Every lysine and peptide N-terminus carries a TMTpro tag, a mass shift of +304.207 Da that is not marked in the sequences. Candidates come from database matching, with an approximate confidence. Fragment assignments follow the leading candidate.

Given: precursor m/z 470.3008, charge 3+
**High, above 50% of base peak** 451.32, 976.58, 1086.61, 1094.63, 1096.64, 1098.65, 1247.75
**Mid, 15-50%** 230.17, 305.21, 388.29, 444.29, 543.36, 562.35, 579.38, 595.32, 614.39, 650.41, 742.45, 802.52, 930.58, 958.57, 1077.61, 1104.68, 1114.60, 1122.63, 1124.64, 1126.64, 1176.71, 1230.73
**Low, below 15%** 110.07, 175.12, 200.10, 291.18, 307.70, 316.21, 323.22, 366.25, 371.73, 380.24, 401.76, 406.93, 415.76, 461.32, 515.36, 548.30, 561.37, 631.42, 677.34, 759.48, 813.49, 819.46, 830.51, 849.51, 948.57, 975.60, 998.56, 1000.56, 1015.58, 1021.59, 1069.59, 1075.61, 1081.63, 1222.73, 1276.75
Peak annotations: 451.32 y1 +K | 579.38 y2 +Q | 650.41 y3 +A | 849.51 y5 +AQ | 948.57 y6 +V | 461.32 b1 +R | 631.42 b3 +VA | 316.21 b3(2+) | 759.48 b4 +Q | 380.24 b4(2+) | 830.51 b5 +A | 415.76 b5(2+) | 958.57 b6 +Q | 561.37 y2-18 | 562.35 y2-17 | 543.36 b2-17 | 614.39 b3-17 | 307.70 b3-17(2+) | 742.45 b4-17 | 371.73 b4-17(2+) | 813.49 b5-17 | 802.52 a5 | 930.58 a6 | 305.21 whole tag
Suggested sequence: RVAQAQK (prob. 99%)
Modifications: only the fixed ones
Molecular formula: C49[13C]14H111N15[15N]4O16
Calculated mass: 1407.8807 Da
Intensity explained: 34%
Bond coverage: 6 of 6
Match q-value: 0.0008
Precursor neutral mass: 1407.881 Da
Order taken from the database: none

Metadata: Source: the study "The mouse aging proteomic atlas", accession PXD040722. The biological source of the sample is Mus musculus. Sample conditions: strain: C57BL/6J; genotype: wild type; mixed in run: ages 6, 15, 24 and 30 months. The peptides result from digestion with trypsin. What were the spectra measured on? Orbitrap Fusion Lumos.